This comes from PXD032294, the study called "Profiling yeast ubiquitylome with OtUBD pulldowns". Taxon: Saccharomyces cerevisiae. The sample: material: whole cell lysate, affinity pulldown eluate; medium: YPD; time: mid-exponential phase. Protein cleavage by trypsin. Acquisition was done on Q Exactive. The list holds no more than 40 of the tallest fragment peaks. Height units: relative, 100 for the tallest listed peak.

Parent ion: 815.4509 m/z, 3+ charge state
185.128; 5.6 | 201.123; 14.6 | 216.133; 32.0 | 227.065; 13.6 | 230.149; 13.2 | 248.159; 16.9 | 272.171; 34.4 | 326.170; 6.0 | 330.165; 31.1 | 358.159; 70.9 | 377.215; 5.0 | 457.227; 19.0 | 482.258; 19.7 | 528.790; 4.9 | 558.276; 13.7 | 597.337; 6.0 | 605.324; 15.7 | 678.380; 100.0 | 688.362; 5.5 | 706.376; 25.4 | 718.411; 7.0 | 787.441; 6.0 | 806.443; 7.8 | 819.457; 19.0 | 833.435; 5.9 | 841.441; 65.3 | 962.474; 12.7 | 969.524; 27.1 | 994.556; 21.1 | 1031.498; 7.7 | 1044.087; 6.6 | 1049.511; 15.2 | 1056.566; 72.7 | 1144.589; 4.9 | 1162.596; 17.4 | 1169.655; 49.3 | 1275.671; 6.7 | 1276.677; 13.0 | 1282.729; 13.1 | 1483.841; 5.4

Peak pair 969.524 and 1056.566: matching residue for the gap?
The interval measures 87.042 and matches serine (S), residue mass 87.032.

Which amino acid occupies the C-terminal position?
Lysine (K)

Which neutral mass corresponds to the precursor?
(m/z − 1.00728) × 3 = 2443.331 Da.

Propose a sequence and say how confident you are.
* (+42.01)-SDLVTKFESLIISKYPVSFTK, almost certain

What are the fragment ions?
201.12 is internal VT, 216.13 is internal SK, 227.07 is b2-H2O, 230.15 is y2-H2O, 248.16 is y2, 330.17 is a3, 358.16 is b3, 377.22 is y3-H2O, 457.23 is b4, 482.26 is y4, 528.79 is y9 2+, 558.28 is b5, 678.38 is y6, 806.44 is y14 2+, 833.44 is b7, 841.44 is y7, 962.47 is b8, 969.52 is y8, 994.56 is y17 2+, 1031.50 is b9-H2O, 1044.09 is y18 2+, 1049.51 is b9, 1056.57 is y9, 1144.59 is b10-H2O, 1162.60 is b10, 1169.66 is y10, 1275.67 is b11, 1282.73 is y11

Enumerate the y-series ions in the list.
y2, y4, y6, y7, y8, y9, y10, y11, y14, y17 and y18.

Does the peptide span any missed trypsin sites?
Missed sites: 2, after K6 and K14.